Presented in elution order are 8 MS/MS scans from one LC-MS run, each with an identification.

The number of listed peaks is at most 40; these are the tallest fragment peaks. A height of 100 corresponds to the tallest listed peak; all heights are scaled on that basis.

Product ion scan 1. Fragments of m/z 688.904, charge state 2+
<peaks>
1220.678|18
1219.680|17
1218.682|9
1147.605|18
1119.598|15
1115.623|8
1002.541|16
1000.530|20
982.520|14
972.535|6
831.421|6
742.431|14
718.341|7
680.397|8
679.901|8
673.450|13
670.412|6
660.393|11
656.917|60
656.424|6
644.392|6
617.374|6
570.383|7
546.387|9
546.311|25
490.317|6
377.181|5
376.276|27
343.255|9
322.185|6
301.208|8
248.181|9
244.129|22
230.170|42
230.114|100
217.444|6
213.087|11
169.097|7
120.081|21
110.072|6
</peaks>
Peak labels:
m/z 376.276: y1
m/z 546.387: y3
m/z 301.208: b1
m/z 718.341: b4
m/z 831.421: b5
m/z 679.901: precursor-H2O^2+
m/z 680.397: precursor-NH3^2+
m/z 230.170: intact tag
Top hit: [+229.1629]-AC[+57.0215]EQIGLK[+229.1629] 90%
Calculated mass: 1375.7899 Da

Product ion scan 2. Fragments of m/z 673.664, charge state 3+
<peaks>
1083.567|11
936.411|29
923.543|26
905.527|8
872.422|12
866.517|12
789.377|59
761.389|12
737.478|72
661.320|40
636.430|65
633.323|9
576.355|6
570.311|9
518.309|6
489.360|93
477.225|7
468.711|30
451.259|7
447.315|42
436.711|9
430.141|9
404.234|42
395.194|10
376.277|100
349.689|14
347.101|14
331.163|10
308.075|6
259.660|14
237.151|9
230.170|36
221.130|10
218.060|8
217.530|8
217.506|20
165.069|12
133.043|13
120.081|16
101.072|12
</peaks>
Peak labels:
m/z 376.277: y1
m/z 489.360: y2
m/z 636.430: y3
m/z 737.478: y4
m/z 866.517: y5
m/z 923.543: y6
m/z 1083.567: y7
m/z 404.234: b2
m/z 661.320: b4
m/z 789.377: b5
m/z 936.411: b6
m/z 905.527: y6-H2O
m/z 633.323: a4
m/z 218.060: internal-C[+57.0215]G
m/z 308.075: internal-M[+15.9949]C[+57.0215]
m/z 347.101: internal-C[+57.0215]GE
m/z 101.072: immonium Q
m/z 120.081: immonium F
m/z 133.043: immonium C(cam)
m/z 230.170: intact tag
Top hit: [+229.1629]-SSPC[+57.0215]QM[+15.9949]C[+57.0215]GETFLK[+229.1629] 99%
Calculated mass: 2017.9677 Da

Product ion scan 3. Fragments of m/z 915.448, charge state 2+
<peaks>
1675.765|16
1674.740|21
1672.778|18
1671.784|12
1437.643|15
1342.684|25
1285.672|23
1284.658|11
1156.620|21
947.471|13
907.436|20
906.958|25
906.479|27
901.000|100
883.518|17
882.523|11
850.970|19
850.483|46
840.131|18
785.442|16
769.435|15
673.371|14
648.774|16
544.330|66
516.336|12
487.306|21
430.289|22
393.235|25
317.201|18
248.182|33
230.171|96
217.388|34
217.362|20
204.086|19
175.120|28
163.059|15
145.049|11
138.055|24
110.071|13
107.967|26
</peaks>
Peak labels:
m/z 175.120: y1
m/z 785.442: y7
m/z 1437.643: y12
m/z 393.235: b1
m/z 648.774: b9^2+
m/z 110.071: immonium H
m/z 230.171: intact tag
Top hit: [+229.1629]-YFTC[+57.0215]DEGHGIFVR 90%
Calculated mass: 1828.8769 Da

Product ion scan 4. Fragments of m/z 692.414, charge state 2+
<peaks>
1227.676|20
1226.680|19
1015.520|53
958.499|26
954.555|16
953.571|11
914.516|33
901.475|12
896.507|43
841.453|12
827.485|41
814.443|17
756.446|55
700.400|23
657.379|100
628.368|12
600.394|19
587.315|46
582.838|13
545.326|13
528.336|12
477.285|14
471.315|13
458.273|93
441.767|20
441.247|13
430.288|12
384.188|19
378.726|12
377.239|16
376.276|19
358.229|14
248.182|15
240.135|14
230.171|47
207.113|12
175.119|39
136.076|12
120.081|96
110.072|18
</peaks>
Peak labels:
m/z 175.119: y1
m/z 841.453: y8
m/z 954.555: y9
m/z 430.288: b2
m/z 384.188: y3-NH3
m/z 230.171: intact tag
Top hit: [+229.1629]-SLLAGLAQPER 90%
Calculated mass: 1382.8085 Da
Probably co-isolated: [+229.1629]-QLGEVASFGGSNIEPSVR (3+), giving y4 458.273, b2 471.315, b3 528.336, y5 587.315, b4 657.379, y6 700.400, b5 756.446, y7 814.443, b6 827.485, y8 901.475, b7 914.516, y9 958.499, y10 1015.520

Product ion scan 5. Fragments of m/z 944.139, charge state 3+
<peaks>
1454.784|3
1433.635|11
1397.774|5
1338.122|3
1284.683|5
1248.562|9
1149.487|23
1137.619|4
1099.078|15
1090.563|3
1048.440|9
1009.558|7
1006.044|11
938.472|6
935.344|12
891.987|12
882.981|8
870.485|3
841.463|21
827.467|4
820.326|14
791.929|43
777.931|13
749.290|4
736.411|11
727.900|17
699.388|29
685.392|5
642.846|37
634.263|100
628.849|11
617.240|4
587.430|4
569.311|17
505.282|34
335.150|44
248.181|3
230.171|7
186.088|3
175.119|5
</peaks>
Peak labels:
m/z 175.119: y1
m/z 335.150: y2
m/z 634.263: y5
m/z 749.290: y6
m/z 820.326: y7
m/z 1048.440: y9
m/z 1149.487: y10
m/z 1248.562: y11
m/z 1433.635: y13
m/z 587.430: b1
m/z 1009.558: b4
m/z 505.282: b4^2+
m/z 1137.619: b5
m/z 569.311: b5^2+
m/z 1284.683: b6
m/z 642.846: b6^2+
m/z 1397.774: b7
m/z 699.388: b7^2+
m/z 1454.784: b8
m/z 727.900: b8^2+
m/z 791.929: b9^2+
m/z 841.463: b10^2+
m/z 891.987: b11^2+
m/z 1006.044: b13^2+
m/z 1099.078: b15^2+
m/z 617.240: y5-NH3
m/z 882.981: b11-H2O^2+
m/z 1090.563: b15-NH3^2+
m/z 186.088: internal-GQ
m/z 230.171: intact tag
Top hit: [+229.1629]-K[+229.1629]FC[+57.0215]DQFLGQVTLDADPSDC[+57.0215]R 99%
Calculated mass: 2829.3831 Da

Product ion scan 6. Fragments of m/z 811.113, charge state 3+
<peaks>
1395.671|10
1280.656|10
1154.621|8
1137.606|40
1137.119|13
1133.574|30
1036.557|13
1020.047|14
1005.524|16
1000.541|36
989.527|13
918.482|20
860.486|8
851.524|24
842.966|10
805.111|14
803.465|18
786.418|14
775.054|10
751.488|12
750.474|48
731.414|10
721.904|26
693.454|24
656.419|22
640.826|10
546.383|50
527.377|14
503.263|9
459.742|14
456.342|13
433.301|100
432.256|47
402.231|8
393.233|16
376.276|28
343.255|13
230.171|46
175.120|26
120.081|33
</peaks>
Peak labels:
m/z 175.120: y1
m/z 432.256: y4
m/z 860.486: y8
m/z 989.527: y9
m/z 731.414: y11^2+
m/z 1020.047: y16^2+
m/z 393.233: b1
m/z 721.904: b8^2+
m/z 786.418: b9^2+
m/z 842.966: b10^2+
m/z 1000.541: b13^2+
m/z 805.111: precursor-H2O^3+
m/z 120.081: immonium F
m/z 230.171: intact tag
Top hit: [+229.1629]-YSIFTEK[+229.1629]DEILSDVASR 90%
Calculated mass: 2430.3048 Da
Probably co-isolated: [+229.1629]-LLAEM[+15.9949]DSQFDSTTGFLGK[+229.1629] (3+), giving y1 376.276, y2 433.301, b2 456.342, b3 527.377, y3 546.383, b4 656.419, y4 693.454, y5 750.474, y6 851.524, b6 918.482, b8 1133.574, b10 1395.671

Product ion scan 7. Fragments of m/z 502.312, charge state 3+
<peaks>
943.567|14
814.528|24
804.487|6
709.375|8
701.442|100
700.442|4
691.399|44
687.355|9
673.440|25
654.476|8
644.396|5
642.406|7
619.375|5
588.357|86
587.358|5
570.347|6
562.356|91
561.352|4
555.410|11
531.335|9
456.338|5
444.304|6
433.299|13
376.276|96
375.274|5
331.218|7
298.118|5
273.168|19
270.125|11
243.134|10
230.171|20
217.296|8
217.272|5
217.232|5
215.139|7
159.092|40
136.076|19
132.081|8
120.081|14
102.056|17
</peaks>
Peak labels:
m/z 376.276: y1
m/z 562.356: y2
m/z 691.399: y3
m/z 804.487: y4
m/z 331.218: b1
m/z 444.304: b2
m/z 531.335: b3
m/z 588.357: b4
m/z 701.442: b5
m/z 814.528: b6
m/z 943.567: b7
m/z 273.168: y2-NH3^2+
m/z 570.347: b4-H2O
m/z 215.139: internal-LE-CO
m/z 243.134: internal-LE
m/z 102.056: immonium E
m/z 159.092: immonium W
m/z 230.171: intact tag
Top hit: [+229.1629]-TLSGLLEWK[+229.1629] 99%
Calculated mass: 1503.9067 Da

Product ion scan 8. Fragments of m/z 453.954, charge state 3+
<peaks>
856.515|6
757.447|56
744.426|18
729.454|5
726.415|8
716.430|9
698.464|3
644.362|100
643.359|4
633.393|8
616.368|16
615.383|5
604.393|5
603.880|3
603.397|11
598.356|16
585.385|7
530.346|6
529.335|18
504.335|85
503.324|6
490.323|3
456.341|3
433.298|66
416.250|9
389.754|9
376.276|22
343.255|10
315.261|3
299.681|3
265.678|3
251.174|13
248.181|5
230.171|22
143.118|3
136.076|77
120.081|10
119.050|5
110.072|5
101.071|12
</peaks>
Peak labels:
m/z 376.276: y1
m/z 433.298: y2
m/z 504.335: y3
m/z 343.255: b1
m/z 529.335: b2
m/z 644.362: b3
m/z 757.447: b4
m/z 856.515: b5
m/z 315.261: a1
m/z 616.368: a3
m/z 729.454: a4
m/z 230.171: intact tag
Top hit: [+229.1629]-LWDLVAGK[+229.1629] 99%
Calculated mass: 1358.8328 Da

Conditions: The material is from Rattus norvegicus. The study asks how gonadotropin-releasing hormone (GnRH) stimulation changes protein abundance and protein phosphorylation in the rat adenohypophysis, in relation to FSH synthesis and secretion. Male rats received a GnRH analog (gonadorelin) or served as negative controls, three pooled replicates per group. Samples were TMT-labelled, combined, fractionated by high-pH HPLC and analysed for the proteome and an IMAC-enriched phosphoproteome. Experimental condition: material: adenohypophysis; multiplexed conditions: negative control and GnRH (gonadorelin) treated. Digestion enzyme: trypsin. Note that the data were acquired on Q Exactive HF with HCD fragmentation.